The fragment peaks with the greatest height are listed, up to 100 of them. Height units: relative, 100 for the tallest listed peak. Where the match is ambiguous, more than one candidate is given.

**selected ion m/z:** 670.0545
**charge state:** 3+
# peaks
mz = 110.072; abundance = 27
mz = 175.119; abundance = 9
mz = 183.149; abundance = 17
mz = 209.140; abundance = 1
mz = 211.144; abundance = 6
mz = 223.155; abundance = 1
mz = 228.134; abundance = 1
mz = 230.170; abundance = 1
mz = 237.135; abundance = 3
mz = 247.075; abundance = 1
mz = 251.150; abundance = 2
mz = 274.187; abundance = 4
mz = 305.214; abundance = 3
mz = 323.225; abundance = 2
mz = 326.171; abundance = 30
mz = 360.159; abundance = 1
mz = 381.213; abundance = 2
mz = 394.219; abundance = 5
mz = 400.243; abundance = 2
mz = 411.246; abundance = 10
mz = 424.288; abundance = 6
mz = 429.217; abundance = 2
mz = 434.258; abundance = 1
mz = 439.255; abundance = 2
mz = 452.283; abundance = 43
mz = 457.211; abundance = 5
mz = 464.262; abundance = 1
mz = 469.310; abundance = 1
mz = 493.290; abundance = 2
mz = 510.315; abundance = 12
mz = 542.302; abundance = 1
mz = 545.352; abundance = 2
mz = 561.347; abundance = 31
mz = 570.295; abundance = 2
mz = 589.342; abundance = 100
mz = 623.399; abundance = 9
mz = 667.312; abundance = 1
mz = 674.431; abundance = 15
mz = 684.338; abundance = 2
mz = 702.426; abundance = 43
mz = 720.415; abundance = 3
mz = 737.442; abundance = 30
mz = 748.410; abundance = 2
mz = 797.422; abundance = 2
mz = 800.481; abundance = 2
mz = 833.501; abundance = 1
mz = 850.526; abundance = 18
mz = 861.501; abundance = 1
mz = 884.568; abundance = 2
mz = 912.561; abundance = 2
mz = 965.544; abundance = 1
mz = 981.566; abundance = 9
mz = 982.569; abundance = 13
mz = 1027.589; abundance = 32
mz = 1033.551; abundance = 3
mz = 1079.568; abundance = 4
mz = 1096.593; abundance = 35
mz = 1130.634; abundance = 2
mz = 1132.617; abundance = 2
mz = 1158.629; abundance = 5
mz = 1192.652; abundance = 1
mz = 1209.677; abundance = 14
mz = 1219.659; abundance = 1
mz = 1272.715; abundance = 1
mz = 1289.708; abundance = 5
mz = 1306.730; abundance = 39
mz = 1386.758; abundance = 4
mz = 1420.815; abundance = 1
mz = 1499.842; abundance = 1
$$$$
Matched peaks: 175.119: y1 | 274.187: y2 | 411.246: y3 | 510.315: y4 | 623.399: y5 | 737.442: y6 | 850.526: y7 | 981.566: y8 | 1096.593: y9 | 1209.677: y10 | 1306.730: y11 | 452.283: b1 | 589.342: b2 | 702.426: b3 | 400.243: b4²⁺ | 912.561: b5 | 1027.589: b6 | 1158.629: b7 | 394.219: y3-NH3 | 493.290: y4-NH3 | 720.415: y6-NH3 | 833.501: y7-NH3 | 1079.568: y9-NH3 | 1192.652: y10-NH3 | 1289.708: y11-NH3 | 424.288: a1 | 561.347: a2 | 674.431: a3 | 884.568: a5 | 1130.634: a7 | 183.149: internal LP-CO | 209.140: internal VH-CO | 211.144: internal LP | 223.155: internal HL-CO | 228.134: internal LN | 237.135: internal VH | 247.075: internal DM | 251.150: internal HL | 326.171: internal PLD | 360.159: internal LDM | 439.255: internal LPLD | 457.211: internal PLDM | 464.262: internal NLVH | 570.295: internal PLDML | 684.338: internal PLDMLN | 110.072: imm(H) | 305.214: intact tag
ID: (tmtpro)-FHLPLDMLNLVHVR
Reliability: almost certain, 99%
Elemental formula: C87[13C]7H151N23[15N]2O21S
Calculated monoisotopic mass: 2007.1413 Da
Precursor error: +0.2 ppm
Intensity explained: 92%
Cleavages seen: 13 of 13
Organism: Python bivittatus
Observed mass: 2007.142 Da
Order taken from the database: none

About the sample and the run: This sample is of Python bivittatus origin. Recorded for this sample: material: heart ventricle tissue; mixed: pooled feeding timepoints (TMT multiplex). Cleavage enzyme: trypsin. The instrument in this experiment was Q Exactive HF-X. Multiply charged fragments may be listed at their singly charged m/z, since the data were charge-deconvoluted.